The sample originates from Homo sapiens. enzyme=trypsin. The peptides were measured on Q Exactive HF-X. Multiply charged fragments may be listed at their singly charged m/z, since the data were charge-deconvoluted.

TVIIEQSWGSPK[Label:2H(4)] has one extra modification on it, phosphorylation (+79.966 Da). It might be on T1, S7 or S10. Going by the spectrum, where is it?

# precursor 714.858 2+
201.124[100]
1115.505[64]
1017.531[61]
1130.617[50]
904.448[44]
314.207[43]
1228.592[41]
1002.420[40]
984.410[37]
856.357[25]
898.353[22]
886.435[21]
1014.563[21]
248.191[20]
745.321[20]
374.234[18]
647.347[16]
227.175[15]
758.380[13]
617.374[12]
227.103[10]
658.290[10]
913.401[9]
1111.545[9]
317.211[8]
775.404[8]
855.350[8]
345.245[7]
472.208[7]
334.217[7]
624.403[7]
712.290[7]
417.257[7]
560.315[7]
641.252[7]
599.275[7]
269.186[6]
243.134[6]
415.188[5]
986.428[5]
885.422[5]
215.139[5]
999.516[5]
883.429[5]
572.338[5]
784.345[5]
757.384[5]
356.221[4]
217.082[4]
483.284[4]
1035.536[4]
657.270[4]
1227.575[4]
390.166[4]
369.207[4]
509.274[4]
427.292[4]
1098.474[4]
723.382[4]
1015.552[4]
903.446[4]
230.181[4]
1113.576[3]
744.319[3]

Supporting ion data: y3 at 415.188, y4 at 472.208 and y5 at 658.290. Fit: S10, not S7. b2 at 201.124, b3 at 314.207 and y9 at 1115.505: consistent with S10, not with T1. The site is S10, and the peptide is written TVIIEQSWGS[Phospho]PK[Label:2H(4)].

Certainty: 0.99
What each peak is:
201.124  b2
215.139  int(IE-CO)
227.175  int(II)
230.181  y2-H2O
243.134  int(IE)
248.191  y2
314.207  b3
317.211  y3-H3PO4
356.221  int(IIE)
374.234  y4-H3PO4
415.188  y3
427.292  b4
472.208  y4
509.274  y9-H3PO4^2
560.315  y5-H3PO4
647.347  y6-H3PO4
658.290  y5
745.321  y6
775.404  y7-H3PO4
856.357  y7-NH3
904.448  y8-H3PO4
984.410  y8-H2O
1002.420  y8
1017.531  y9-H3PO4
1098.474  y9-NH3
1115.505  y9
1130.617  y10-H3PO4
1228.592  y10